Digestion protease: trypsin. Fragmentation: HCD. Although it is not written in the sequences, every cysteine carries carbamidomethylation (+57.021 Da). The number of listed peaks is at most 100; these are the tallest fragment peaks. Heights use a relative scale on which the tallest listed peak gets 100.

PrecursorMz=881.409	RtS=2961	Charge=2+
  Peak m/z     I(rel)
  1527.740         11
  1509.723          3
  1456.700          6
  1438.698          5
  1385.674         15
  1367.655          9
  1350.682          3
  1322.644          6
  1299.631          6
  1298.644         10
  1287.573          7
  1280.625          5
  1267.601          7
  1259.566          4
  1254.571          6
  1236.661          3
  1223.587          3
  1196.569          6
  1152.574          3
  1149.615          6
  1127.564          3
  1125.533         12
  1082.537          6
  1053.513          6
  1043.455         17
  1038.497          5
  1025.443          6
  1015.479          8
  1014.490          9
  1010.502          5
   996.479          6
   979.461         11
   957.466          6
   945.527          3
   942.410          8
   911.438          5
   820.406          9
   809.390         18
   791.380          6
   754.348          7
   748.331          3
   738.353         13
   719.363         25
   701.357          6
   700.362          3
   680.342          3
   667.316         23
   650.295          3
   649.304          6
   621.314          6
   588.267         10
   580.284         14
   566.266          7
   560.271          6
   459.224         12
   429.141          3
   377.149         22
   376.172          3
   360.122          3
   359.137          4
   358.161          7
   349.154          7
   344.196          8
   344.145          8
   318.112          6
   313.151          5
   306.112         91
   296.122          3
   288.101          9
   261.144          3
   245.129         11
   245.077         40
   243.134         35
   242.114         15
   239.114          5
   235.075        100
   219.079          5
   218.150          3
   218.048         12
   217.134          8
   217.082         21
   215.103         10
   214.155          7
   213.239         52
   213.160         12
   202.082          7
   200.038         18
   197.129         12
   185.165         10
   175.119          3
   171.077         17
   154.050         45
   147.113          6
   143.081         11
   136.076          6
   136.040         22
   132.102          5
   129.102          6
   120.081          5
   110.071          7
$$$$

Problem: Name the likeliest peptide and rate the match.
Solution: SM(+15.99)AASGNLGHTPFVDEL
P(correct): 0.99
Alternative assignments: none in contention

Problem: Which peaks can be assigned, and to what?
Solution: 235.08 [b2]; 306.11 [b3]; 245.08 [DE internal]; 243.13 [y2-H2O]; 719.36 [y6]; 377.15 [b4]; 217.08 [DE-CO internal]; 171.08 [b2-CH4SO]; 1043.46 [b11]; 1385.67 [y13]; 242.11 [b3-CH4SO]; 459.22 [PFVD internal]; 1527.74 [y15]; 979.46 [b11-CH4SO]; 143.08 [AA internal]; 245.13 [PF internal]; 1298.64 [y12]; 588.27 [PFVDE internal]; 215.10 [VD internal]; 1367.66 [y13-H2O]; 1014.49 [y9]; 820.41 [y7]; 288.10 [b3-H2O]; 942.41 [b10]; 344.15 [VDE internal]; 217.13 [PF-CO internal]; 344.20 [PFV internal]; 358.16 [y3-H2O]; 1287.57 [b13]; 110.07 [imm(H)]; 349.15 [a4]; 957.47 [y8]; 1025.44 [b11-H2O]; 1456.70 [y14]; 621.31 [y11++]; 701.36 [y6-H2O]; 1322.64 [b14-CH4SO]; 996.48 [y9-H2O]; 239.11 [HT internal]; 1280.63 [y12-H2O]; 313.15 [b4-CH4SO]; 219.08 [M(+15.99)A internal]; 120.08 [imm(F)]; 132.10 [y1]; 1438.70 [y14-H2O]; 359.14 [b4-H2O]; 376.17 [y3]; 1223.59 [b13-CH4SO]; 1509.72 [y15-H2O]; 1127.56 [y10]; 748.33 [b8]; 261.14 [y2]

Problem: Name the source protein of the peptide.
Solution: Cytochrome b-c1 complex subunit 2, mitochondrial (UQCRC2, P22695, Homo sapiens), residues 437 to 453.